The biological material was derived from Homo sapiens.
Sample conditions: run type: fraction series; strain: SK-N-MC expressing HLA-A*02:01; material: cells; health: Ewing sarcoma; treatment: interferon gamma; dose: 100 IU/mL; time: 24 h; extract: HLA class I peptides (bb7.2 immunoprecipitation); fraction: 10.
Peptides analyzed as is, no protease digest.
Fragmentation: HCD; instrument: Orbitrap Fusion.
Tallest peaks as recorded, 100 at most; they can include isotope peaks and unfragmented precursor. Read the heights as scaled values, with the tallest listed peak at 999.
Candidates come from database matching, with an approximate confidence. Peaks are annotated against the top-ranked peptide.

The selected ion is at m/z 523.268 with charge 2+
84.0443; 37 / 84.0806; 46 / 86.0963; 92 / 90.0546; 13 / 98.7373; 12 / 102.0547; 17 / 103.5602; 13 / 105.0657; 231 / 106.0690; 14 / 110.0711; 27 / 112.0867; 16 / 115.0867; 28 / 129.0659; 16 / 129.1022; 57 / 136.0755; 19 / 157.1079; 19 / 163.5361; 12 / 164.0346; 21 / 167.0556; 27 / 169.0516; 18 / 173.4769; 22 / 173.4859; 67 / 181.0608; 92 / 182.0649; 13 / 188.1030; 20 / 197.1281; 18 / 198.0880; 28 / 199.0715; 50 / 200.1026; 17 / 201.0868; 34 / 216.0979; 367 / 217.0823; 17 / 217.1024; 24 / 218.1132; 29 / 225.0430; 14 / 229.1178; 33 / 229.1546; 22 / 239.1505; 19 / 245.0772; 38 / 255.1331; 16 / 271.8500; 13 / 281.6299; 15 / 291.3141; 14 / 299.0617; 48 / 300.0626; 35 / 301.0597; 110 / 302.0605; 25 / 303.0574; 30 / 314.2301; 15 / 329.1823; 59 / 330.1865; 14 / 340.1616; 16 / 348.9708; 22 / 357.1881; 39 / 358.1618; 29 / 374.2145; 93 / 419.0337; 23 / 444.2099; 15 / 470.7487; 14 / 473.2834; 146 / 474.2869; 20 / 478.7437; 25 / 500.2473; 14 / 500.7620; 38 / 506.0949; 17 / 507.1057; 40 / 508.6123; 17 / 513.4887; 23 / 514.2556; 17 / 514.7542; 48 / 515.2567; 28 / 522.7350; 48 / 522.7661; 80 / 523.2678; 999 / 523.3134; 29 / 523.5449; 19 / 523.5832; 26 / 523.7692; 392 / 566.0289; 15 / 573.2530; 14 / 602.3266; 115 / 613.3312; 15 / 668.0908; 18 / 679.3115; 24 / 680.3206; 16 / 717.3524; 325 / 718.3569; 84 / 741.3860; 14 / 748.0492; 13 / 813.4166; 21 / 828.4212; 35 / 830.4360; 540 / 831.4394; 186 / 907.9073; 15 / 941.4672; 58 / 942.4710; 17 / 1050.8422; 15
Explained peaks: [(84.04, "imm. E-18"), (86.10, "imm. L/I"), (90.05, "y_1"), (102.05, "imm. E"), (112.09, "imm. R-17"), (188.10, "a_2"), (198.09, "b_2-18"), (199.07, "b_2-17"), (200.10, "y_2-18"), (201.09, "y_2-17"), (216.10, "b_2"), (217.08, "int. DE-28"), (217.10, "b_2+i"), (218.11, "y_2"), (229.12, "int. LD"), (245.08, "int. DE"), (329.18, "b_3"), (330.19, "b_3+i"), (357.19, "y_3-17"), (358.16, "int. LDE"), (374.21, "y_3"), (444.21, "b_4"), (470.75, "y_8-18^2"), (473.28, "y_4"), (474.29, "y_4+i"), (478.74, "b_8^2"), (500.25, "int. DEVR"), (514.75, "parent-17^2"), (515.26, "parent-17^2+i"), (523.27, "parent^2"), (573.25, "b_5"), (602.33, "y_5"), (717.35, "y_6"), (718.36, "y_6+i"), (813.42, "y_7-17"), (828.42, "b_7"), (830.44, "y_7"), (831.44, "y_7+i"), (941.47, "y_8-17"), (942.47, "y_8-17+i")]
Leading candidate: SQLDEVRQA (very strong, 99%)
Modifications: none
Elemental formula: C42H72N14O17
Calculated monoisotopic mass: 1044.5200 Da
Explained intensity: 64%
Backbone bonds with an ion: 7 of 8
Source protein: E3 ubiquitin-protein transferase MAEA (MAEA, Q7L5Y9)
Species: Homo sapiens